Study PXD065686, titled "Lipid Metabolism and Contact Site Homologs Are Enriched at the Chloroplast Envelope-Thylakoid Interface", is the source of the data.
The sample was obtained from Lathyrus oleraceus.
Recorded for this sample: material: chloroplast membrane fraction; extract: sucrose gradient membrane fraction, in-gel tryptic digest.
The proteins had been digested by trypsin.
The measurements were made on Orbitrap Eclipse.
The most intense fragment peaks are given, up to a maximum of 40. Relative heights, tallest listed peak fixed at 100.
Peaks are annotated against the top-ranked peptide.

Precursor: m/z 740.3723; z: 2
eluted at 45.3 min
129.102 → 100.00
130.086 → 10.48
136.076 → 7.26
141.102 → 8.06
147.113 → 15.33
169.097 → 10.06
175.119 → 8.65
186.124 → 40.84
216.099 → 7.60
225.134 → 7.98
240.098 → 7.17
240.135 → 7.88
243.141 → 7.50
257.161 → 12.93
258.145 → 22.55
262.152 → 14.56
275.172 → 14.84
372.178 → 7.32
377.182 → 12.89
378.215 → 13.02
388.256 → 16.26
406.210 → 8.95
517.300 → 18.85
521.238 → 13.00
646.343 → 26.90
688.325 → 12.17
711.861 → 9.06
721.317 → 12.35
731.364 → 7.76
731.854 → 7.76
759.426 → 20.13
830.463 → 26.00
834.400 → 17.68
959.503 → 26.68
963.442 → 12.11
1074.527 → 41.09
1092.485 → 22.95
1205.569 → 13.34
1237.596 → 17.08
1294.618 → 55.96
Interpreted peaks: 147.113 is y1 +K; 275.172 is y2 +Q; 388.256 is y3 +L; 517.300 is y4 +E; 646.343 is y5 +E; 759.426 is y6 +I; 830.463 is y7 +A; 959.503 is y8 +E; 1074.527 is y9 +D; 1237.596 is y10 +Y; 1294.618 is y11 +G; 711.861 is y12(2+) +K; 186.124 is b2 +GK; 406.210 is b4 +GY; 521.238 is b5 +D; 721.317 is b7 +EA; 834.400 is b8 +I; 963.442 is b9 +E; 1092.485 is b10 +E; 1205.569 is b11 +L; 129.102 is y1-H2O; 130.086 is y1-NH3; 257.161 is y2-H2O; 258.145 is y2-NH3; 169.097 is b2-NH3; 225.134 is b3-H2O; 378.215 is a4; 731.364 is p-H2O(2+); 731.854 is p-NH3(2+); 372.178 is int(IEE); 136.076 is imm(Y)
Potential peptides:
1) GKGYDEAIEELQK (prob. 99%)
Mods: none
Calculated mass: 1478.7253 Da
Share of listed intensity explained: 88%
Backbone bonds with an ion: 12 of 12
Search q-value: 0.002
Neutral mass: 1478.730 Da